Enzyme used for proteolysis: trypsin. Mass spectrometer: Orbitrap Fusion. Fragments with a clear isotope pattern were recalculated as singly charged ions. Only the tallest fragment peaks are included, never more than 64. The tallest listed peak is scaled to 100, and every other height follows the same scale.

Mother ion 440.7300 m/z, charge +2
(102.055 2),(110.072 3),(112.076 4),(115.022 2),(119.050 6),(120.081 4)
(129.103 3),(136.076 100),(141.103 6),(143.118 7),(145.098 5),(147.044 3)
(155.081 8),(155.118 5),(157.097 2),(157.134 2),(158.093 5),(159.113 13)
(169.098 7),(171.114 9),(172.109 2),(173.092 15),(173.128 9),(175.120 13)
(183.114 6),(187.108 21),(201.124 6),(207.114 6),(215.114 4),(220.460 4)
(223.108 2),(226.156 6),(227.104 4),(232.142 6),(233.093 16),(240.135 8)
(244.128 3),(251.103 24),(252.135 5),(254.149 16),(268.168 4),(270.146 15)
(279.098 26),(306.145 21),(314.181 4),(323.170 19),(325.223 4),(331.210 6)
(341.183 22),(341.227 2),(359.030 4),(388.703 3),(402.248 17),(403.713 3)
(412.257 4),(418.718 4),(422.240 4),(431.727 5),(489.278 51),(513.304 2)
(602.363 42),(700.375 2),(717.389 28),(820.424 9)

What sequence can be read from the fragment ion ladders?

Neutral precursor mass: 879.445 Da, from m/z 440.7300 at charge 2+.

y fragments, read from the C-terminus, starting with one water and one proton (19.018):
y1 175.120: +156.102 = R
y2 232.142: +57.022 = G
y3 331.210: +99.068 = V
y4 402.248: +71.038 = A
y5 489.278: +87.030 = S
y6 602.363: +113.085 = L/I
y7 717.389: +115.026 = D
Gap between the last y ion and the whole peptide (MH+): 163.06 = Y

Answer: the peptide is YDLSAVGR, with calculated mass 879.445 Da. Note that the steps do not separate L from I.

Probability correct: 99%
Fragment assignments:
mz,ion
129.10,internal-VG-28
136.08,imm(Y)
143.12,internal-AV-28
157.10,internal-VG
158.09,y1-17
171.11,internal-AV
173.13,internal-LS-28
175.12,y1
183.11,internal-LS-18
201.12,internal-LS
215.11,y2-17
232.14,y2
251.10,a2
279.10,b2
314.18,y3-17
331.21,y3
402.25,y4
431.73,p-18^2+
489.28,y5
602.36,y6
717.39,y7